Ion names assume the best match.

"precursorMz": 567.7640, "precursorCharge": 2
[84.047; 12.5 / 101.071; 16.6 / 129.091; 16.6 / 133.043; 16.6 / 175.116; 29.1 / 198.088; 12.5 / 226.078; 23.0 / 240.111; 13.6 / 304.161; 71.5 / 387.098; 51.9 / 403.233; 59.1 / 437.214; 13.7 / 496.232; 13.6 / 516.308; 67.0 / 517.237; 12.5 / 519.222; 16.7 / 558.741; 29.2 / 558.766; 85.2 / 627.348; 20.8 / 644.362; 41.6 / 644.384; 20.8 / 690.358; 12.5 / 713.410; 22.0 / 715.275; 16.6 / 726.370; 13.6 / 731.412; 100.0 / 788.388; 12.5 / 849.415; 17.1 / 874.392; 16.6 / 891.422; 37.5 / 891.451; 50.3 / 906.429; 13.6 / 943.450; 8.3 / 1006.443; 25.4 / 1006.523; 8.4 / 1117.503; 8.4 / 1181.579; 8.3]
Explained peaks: [(175.116, "y1"), (304.161, "y2"), (403.233, "y3"), (516.308, "y4"), (644.362, "y5"), (731.412, "y6"), (891.422, "y7"), (1006.443, "y8"), (627.348, "y5-NH3"), (874.392, "y7-NH3"), (437.214, "y7-H2O²⁺"), (226.078, "b2-H2O"), (387.098, "b3-NH3"), (715.275, "b6-NH3"), (101.071, "a1"), (558.766, "prec-H2O²⁺")]
Peptide candidates:
- QDC(cam)SQLVER	99%
Formula: C44H75N15O18S
Calculated mass: 1133.5135 Da
Precursor mass error: -0.1 ppm
Matched intensity: 67%
Taxon: Homo sapiens
Measured neutral mass: 1133.513 Da

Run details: The analysed material came from Homo sapiens. The sample: material: induced pluripotent stem cells; strain: 32R1-P32. Digest: trypsin. The mass spectrometer used for acquisition was TripleTOF 5600.